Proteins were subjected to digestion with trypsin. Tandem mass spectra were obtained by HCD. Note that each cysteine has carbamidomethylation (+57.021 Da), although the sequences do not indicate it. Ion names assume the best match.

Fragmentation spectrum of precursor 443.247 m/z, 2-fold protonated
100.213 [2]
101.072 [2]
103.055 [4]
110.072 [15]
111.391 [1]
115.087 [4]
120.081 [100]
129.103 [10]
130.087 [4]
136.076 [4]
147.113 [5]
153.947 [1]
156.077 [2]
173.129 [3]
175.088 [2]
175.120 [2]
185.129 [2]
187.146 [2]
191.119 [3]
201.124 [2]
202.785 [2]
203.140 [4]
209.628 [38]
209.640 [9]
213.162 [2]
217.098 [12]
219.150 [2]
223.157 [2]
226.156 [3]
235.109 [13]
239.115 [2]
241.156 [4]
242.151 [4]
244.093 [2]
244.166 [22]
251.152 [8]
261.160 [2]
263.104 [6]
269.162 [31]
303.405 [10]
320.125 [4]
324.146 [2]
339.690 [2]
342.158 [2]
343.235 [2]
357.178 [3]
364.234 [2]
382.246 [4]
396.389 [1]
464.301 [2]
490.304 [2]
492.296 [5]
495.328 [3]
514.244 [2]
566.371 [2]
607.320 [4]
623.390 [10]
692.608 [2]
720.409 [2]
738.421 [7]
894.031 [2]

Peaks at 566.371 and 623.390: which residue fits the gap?
gap=57.019; residue=glycine (G); residue mass=57.021

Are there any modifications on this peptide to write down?
None to report.

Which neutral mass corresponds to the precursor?
Neutral mass: 884.479 Da; formula: (m/z − 1.00728) × 2.

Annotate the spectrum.
mz,ion
110.072,H immonium
120.081,F immonium
185.129,AL internal
235.109,a2
242.151,GAL internal
244.093,DGA internal
251.152,y2-18
263.104,b2
269.162,y2
320.125,b3
357.178,DGAL internal
364.234,y3-18
382.246,y3
495.328,y4
566.371,y5
623.390,y6
720.409,y7-18
738.421,y7

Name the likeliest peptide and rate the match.
FDGALIHL (99%)